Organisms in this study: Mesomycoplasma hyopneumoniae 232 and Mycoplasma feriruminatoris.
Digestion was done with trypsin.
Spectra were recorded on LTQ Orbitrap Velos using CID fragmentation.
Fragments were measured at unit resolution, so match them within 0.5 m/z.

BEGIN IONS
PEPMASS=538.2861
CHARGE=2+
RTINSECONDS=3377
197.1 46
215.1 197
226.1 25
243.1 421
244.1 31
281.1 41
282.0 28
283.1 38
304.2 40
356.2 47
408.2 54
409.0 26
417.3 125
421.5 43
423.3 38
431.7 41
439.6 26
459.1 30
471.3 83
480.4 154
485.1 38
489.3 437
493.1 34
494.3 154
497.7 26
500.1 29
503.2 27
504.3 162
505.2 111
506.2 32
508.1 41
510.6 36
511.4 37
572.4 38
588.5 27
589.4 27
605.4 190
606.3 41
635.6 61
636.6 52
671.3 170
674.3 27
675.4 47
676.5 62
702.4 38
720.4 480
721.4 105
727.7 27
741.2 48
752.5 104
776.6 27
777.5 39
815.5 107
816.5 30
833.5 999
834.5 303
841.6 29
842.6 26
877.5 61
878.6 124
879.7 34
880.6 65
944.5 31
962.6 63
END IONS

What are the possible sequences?
1. LEIDTSIER (confidence 99%)

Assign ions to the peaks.
| m/z | ion |
|---|---|
| 304.2 | y2 |
| 417.3 | y3 |
| 504.3 | y4 |
| 605.4 | y5 |
| 720.4 | y6 |
| 833.5 | y7 |
| 962.6 | y8 |
| 243.1 | b2 |
| 356.2 | b3 |
| 471.3 | b4 |
| 572.4 | b5 |
| 702.4 | y6-H2O |
| 815.5 | y7-H2O |
| 944.5 | y8-H2O |
| 215.1 | a2 |
| 606.3 | y5 M+1 |
| 721.4 | y6 M+1 |
| 834.5 | y7 M+1 |

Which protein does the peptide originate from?
DUF1410 domain-containing protein (mhp446, Q600K9, Mesomycoplasma hyopneumoniae), residues 1109 to 1117.